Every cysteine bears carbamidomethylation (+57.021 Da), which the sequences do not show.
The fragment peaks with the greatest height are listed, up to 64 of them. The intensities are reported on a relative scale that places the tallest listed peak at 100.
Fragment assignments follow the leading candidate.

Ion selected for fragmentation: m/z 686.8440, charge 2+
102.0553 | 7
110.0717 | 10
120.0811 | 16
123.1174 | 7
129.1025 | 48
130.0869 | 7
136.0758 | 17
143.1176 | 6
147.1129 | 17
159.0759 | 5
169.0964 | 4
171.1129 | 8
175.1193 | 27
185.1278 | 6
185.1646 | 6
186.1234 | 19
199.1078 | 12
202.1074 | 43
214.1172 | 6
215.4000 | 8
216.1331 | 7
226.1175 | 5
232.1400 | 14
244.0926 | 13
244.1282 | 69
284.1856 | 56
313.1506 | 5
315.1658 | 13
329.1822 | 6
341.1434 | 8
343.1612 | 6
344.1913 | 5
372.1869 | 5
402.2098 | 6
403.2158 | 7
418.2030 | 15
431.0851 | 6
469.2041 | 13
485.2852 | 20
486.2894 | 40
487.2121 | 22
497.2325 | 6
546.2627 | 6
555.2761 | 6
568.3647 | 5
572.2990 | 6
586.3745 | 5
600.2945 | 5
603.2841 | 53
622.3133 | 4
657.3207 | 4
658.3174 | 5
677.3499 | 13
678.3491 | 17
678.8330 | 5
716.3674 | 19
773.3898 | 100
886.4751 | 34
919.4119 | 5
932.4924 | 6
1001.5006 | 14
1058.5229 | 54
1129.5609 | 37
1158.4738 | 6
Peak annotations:
175.1193	y1
232.1400	y2
418.2030	y4
546.2627	y5
603.2841	y6
716.3674	y7
773.3898	y8
886.4751	y9
1001.5006	y10
1058.5229	y11
1129.5609	y12
244.1282	b3
315.1658	b4
372.1869	b5
487.2121	b6
600.2945	b7
657.3207	b8
226.1175	b3-H2O
469.2041	b6-H2O
216.1331	a3
344.1913	a5
143.1176	internal VA-CO
171.1129	internal VA
244.0926	internal AGD
343.1612	internal VAGD
102.0553	imm E
Plausible peptides:
1. SGVAGDIGLGQGEGR, 99%
Monoisotopic mass: 1371.6743 Da; Bonds covered: 11 of 14; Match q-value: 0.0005; Protein: Light harvesting complex protein (LHCP31, D7FUR2); Location: 173-187; Precursor neutral mass: 1371.673 Da; Residues the ladder does not order: S1-V3, G12-E13

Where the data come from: Sample source (organism): Ectocarpus siliculosus. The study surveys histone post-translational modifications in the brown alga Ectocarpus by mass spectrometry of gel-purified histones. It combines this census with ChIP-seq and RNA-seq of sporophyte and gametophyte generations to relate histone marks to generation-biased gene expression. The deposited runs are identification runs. Experimental condition: strain: Ec32; material: histones from isolated nuclei; extract: acid-extracted histones, SDS-PAGE gel band, protease digest. Proteins were digested with trypsin. Data were collected with HCD fragmentation on Q Exactive HF-X.